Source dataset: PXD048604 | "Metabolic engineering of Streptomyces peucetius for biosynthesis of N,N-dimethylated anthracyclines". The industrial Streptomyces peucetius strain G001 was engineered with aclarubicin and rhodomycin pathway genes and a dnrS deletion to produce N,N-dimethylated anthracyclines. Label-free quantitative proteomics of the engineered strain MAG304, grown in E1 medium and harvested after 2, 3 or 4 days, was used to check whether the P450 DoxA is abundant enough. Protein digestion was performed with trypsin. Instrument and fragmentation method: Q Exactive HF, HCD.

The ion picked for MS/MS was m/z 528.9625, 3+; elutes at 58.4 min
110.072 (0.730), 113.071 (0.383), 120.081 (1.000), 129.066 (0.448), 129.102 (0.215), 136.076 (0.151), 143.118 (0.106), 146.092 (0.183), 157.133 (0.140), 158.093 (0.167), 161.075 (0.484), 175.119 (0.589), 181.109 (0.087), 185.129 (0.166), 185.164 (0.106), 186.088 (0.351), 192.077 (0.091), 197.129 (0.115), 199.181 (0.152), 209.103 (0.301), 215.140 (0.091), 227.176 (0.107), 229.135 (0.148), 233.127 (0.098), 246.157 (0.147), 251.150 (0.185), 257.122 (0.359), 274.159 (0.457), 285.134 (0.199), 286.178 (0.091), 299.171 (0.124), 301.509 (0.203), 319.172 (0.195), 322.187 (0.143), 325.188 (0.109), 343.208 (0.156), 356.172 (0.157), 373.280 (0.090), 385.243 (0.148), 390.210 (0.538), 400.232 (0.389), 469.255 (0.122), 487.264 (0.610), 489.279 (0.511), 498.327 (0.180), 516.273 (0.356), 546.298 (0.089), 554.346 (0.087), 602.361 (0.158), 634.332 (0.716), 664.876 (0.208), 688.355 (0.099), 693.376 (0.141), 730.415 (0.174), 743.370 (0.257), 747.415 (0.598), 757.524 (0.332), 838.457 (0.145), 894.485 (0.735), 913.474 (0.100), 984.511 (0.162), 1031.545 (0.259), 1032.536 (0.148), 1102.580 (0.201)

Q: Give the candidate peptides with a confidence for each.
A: AGQLLAHFLFSGPAR 0.99

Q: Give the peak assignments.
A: 175.119 -> y1 +R, 246.157 -> y2 +A, 343.208 -> y3 +P, 400.232 -> y4 +G, 487.264 -> y5 +S, 634.332 -> y6 +F, 747.415 -> y7 +L, 894.485 -> y8 +F, 1031.545 -> y9 +H, 516.273 -> y9^2+, 1102.580 -> y10 +A, 664.876 -> y12^2+ +LL, 129.066 -> b2 +AG, 257.122 -> b3 +Q, 838.457 -> b8, 158.093 -> y1-NH3, 469.255 -> y5-H2O, 157.133 -> int(LA-CO), 181.109 -> int(AH-CO), 185.129 -> int(LA), 186.088 -> int(GQ), 199.181 -> int(LL-CO), 209.103 -> int(AH), 227.176 -> int(LL), 285.134 -> int(HF), 299.171 -> int(GQL), 322.187 -> int(LAH), 356.172 -> int(AHF), 110.072 -> Imm-H, 120.081 -> Imm-F

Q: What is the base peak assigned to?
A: m/z 120.081 is identified as Imm-F, representing the immonium ion of phenylalanine.